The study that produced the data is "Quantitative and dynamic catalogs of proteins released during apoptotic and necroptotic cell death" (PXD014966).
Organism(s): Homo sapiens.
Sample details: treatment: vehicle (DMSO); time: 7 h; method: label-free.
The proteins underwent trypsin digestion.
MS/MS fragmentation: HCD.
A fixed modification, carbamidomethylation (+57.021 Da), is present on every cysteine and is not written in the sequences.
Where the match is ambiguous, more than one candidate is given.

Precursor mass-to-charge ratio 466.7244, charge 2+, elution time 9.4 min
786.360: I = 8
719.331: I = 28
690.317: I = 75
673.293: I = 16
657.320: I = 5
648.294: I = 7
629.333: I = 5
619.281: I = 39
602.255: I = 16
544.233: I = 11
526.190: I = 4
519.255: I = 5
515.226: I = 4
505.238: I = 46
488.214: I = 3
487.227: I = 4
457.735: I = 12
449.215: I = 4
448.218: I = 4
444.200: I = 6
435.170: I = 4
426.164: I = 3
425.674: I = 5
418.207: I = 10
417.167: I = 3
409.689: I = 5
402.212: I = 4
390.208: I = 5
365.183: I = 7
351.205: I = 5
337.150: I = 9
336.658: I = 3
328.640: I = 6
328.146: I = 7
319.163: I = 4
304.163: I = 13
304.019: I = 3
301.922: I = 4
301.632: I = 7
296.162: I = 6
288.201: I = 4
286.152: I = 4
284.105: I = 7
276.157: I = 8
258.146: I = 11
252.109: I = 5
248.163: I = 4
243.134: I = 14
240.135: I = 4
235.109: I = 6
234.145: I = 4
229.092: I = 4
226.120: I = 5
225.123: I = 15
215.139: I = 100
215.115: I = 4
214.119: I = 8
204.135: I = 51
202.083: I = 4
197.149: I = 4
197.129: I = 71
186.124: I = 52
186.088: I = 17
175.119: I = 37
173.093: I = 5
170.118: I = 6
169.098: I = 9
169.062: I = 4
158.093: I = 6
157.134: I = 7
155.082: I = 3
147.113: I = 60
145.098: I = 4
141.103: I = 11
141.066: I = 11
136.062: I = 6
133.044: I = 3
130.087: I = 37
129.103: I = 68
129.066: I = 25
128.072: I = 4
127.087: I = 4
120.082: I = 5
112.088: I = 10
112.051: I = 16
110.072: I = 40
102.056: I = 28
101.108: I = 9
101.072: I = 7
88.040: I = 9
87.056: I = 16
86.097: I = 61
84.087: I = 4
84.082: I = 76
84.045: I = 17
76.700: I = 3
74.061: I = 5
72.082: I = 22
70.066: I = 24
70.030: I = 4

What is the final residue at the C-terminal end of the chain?
R (arginine).

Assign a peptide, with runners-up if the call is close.
- EIANSNER | near certain, 99%

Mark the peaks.
215.139 a2
690.317 y6
86.097 imm. L/I
505.238 y4
619.281 y5
175.119 y1
102.056 a1
84.045 imm. E-H2O
673.293 y6-NH3
87.056 imm. N
602.255 y5-NH3
225.123 b2-H2O
243.134 b2
304.163 y2
418.207 y3
112.088 imm. R-NH3
337.150 y6-NH3²⁺
301.632 y5-NH3²⁺
158.093 y1-NH3
296.162 b3-H2O
487.227 y4-H2O
286.152 y2-H2O
336.658 y6-H2O²⁺
488.214 y4-NH3

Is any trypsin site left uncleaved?
Zero.

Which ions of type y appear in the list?
y1, y2, y3, y4, y5 and y6.

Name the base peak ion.
Ion: a2. m/z: 215.139. Corresponds to the first 2 residues (EI), charge 1+, minus CO.

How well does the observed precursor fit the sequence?
The expected m/z is 466.7252, making the error -1.8 ppm.